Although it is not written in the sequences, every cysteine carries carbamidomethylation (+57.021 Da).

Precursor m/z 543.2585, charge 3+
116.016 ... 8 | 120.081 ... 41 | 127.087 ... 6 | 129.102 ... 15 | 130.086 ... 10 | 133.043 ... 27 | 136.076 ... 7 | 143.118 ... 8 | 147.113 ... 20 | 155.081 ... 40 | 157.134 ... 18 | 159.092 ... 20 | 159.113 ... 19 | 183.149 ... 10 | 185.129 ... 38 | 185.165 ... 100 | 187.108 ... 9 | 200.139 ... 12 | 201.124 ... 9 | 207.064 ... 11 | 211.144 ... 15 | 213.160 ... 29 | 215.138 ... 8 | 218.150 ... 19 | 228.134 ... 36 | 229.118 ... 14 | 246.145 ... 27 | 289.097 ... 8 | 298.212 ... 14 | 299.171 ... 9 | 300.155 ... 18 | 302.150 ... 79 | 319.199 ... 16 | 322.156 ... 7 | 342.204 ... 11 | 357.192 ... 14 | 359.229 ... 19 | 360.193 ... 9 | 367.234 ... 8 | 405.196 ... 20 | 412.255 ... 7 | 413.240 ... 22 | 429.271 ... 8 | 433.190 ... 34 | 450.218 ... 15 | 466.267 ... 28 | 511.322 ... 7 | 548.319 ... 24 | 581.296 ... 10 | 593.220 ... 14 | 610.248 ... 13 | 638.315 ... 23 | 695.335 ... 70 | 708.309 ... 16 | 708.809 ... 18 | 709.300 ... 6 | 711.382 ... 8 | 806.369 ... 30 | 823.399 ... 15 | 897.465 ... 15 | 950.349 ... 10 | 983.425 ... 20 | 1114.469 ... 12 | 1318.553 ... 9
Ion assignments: 147.113 [y1+ +K] | 218.150 [y2+ +A] | 319.199 [y3+ +T] | 466.267 [y4+ +F] | 581.296 [y5+ +D] | 638.315 [y6+ +G] | 695.335 [y7+ +G] | 823.399 [y8+ +Q] | 983.425 [y9+ +C] | 1114.469 [y10+ +M] | 1318.553 [y12+ +GF] | 708.309 [y13++ +P] | 213.160 [b2+ +VI] | 367.234 [b4+ +PG] | 129.102 [y1-H2O+] | 130.086 [y1-NH3+] | 200.139 [y2-H2O+] | 201.124 [y2-NH3+] | 806.369 [y8-NH3+] | 185.165 [a2+] | 302.150 [int PGF] | 433.190 [int PGFM] | 593.220 [int PGFMC] | 120.081 [imm(F)] | 133.043 [imm(C(cam))] | 708.809 [y13++ isotope]
Likeliest peptide: VIPGFMCQGGDFTAK, confident, 99%
PTMs: only the fixed ones; Chemical formula: C72H110N18O21S2; Theoretical neutral mass: 1626.7534 Da; Explained intensity: 55%; Bond coverage: 13 of 14; Measured neutral mass: 1626.754 Da

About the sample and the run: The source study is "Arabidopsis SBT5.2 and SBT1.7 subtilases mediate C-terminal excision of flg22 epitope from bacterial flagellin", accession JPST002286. Sample details: organism: Arabidopsis thaliana; strain: Columbia; material: leaf apoplastic fluid; genotype: wild type; extract: Lys-C/trypsin digest. Proteolysis: trypsin. Measured on Q Exactive (HCD).